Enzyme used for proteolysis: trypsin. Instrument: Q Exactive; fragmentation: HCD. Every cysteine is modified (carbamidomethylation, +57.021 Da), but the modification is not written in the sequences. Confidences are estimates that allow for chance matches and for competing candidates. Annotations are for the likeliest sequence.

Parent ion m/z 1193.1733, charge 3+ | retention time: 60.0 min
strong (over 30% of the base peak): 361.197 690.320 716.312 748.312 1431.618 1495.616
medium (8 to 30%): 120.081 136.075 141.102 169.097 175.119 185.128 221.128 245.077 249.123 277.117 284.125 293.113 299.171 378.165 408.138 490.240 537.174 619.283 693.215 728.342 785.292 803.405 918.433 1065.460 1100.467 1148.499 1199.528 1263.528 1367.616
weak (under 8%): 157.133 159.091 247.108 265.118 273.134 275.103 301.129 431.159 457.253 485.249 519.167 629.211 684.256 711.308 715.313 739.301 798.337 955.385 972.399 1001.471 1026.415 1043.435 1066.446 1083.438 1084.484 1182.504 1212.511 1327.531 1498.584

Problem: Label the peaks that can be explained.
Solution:
m/z 175.119: y1
m/z 361.197: y2
m/z 490.240: y3
m/z 619.283: y4
m/z 690.320: y5
m/z 803.405: y6
m/z 918.433: y7
m/z 1065.460: y8
m/z 1212.511: y9
m/z 1327.531: y10
m/z 1495.616: y12
m/z 748.312: y12(2+)
m/z 185.128: b2
m/z 299.171: b3
m/z 485.249: b4
m/z 728.342: b6
m/z 972.399: b8
m/z 1043.435: b9
m/z 1100.467: b10
m/z 1199.528: b11
m/z 1001.471: y8-CH4SO
m/z 1148.499: y9-CH4SO
m/z 1263.528: y10-CH4SO
m/z 1431.618: y12-CH4SO
m/z 716.312: y12-CH4SO(2+)
m/z 739.301: y12-H2O(2+)
m/z 711.308: b6-NH3
m/z 955.385: b8-NH3
m/z 1026.415: b9-NH3
m/z 1083.438: b10-NH3
m/z 1182.504: b11-NH3
m/z 157.133: a2
m/z 457.253: a4
m/z 141.102: internal PA-CO
m/z 169.097: internal PA
m/z 221.128: internal TF-CO
m/z 245.077: internal ED
m/z 249.123: internal TF
m/z 265.118: internal EY-CO
m/z 273.134: internal NW-CO
m/z 275.103: internal EY-H2O
m/z 277.117: internal FE
m/z 284.125: internal PAD
m/z 293.113: internal EY
m/z 301.129: internal NW
m/z 378.165: internal TFE
m/z 408.138: internal YED
m/z 431.159: internal PADM(+15.99)
m/z 120.081: imm. F
m/z 136.075: imm. Y
m/z 159.091: imm. W

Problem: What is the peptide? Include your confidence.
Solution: AINWNEEDAGVTFEYEDVPADM(+15.99)M(+15.99)DLAEEWR, probability 99%

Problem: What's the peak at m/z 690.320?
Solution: At m/z 690.320: y5, corresponding to the last 5 residues (AEEWR), charge 1+.